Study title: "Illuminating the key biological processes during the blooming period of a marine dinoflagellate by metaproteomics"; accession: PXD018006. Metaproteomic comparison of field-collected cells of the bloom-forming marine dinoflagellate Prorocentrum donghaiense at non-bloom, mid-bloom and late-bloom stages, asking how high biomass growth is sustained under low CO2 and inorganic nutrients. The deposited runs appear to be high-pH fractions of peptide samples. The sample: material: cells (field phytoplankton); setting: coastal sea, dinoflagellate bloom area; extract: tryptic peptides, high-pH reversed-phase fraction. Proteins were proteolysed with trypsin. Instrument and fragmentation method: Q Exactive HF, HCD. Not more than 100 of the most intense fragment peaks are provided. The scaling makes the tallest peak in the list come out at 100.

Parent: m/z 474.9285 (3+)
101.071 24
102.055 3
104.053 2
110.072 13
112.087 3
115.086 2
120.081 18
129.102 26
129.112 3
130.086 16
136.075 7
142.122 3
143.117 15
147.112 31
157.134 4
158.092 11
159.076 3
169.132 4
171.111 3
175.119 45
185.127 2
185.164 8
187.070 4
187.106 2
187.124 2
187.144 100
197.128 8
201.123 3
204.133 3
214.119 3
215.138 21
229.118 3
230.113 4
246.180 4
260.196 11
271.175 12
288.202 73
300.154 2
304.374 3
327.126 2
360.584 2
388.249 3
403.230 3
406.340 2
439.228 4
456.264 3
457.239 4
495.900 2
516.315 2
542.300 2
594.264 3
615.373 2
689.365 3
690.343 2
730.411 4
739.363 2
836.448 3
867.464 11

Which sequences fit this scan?
TLVNQHDVQQLK (very high, 99%)

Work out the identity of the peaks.
| m/z | ion |
|---|---|
| 187.144 | a2 |
| 147.112 | y1 |
| 129.102 | y1-H2O |
| 101.071 | Imm-Q |
| 215.138 | b2 |
| 130.086 | y1-NH3 |
| 110.072 | Imm-H |
| 260.196 | y2 |
| 867.464 | y7 |
| 197.128 | b2-H2O |
| 730.411 | y6 |
| 388.249 | y3 |
| 516.315 | y4 |
| 615.373 | y5 |

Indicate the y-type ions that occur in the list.
y1, y2, y3, y4, y5, y6 and y7.

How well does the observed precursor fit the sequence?
The expected m/z is 474.9282, making the error +0.7 ppm.